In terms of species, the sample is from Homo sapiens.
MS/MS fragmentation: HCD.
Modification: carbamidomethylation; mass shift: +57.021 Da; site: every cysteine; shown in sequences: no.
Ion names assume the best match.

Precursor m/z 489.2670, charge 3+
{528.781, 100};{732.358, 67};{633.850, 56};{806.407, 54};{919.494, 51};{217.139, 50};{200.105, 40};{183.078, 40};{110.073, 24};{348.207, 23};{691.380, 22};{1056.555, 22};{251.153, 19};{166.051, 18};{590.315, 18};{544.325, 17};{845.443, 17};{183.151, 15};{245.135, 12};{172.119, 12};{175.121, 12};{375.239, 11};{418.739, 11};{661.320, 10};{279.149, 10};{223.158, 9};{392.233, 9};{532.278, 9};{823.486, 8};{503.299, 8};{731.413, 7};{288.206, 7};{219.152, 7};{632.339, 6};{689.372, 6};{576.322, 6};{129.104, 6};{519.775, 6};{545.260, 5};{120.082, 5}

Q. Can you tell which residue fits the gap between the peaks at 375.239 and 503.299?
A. The separation is 128.060, consistent with glutamine (Q) at residue mass 128.059.

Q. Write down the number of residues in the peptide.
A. Number of residues: 13.

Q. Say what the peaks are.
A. 110.073 is H immonium; 175.121 is y1; 183.078 is b2-NH3; 200.105 is b2; 223.158 is IH-CO internal; 251.153 is IH internal; 279.149 is b3-H2O; 348.207 is PIH internal; 375.239 is y3; 392.233 is b4-H2O; 503.299 is y4; 519.775 is y9-H2O^2+; 528.781 is y9^2+; 576.322 is y10-H2O^2+; 633.850 is y11^2+; 689.372 is y12-NH3^2+; 691.380 is y6; 806.407 is y7; 919.494 is y8; 1056.555 is y9

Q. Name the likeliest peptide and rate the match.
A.
* AQPIHLDSTQLSR | 99%

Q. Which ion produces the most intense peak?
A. m/z 528.781 is labelled y9^2+, which refers to the last 9 residues (HLDSTQLSR), charge 2+.

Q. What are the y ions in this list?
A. y1, y3, y4, y6, y7, y8, y9 and y11.

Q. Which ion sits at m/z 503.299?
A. m/z 503.299 is y4: the last 4 residues (QLSR), charge 1+.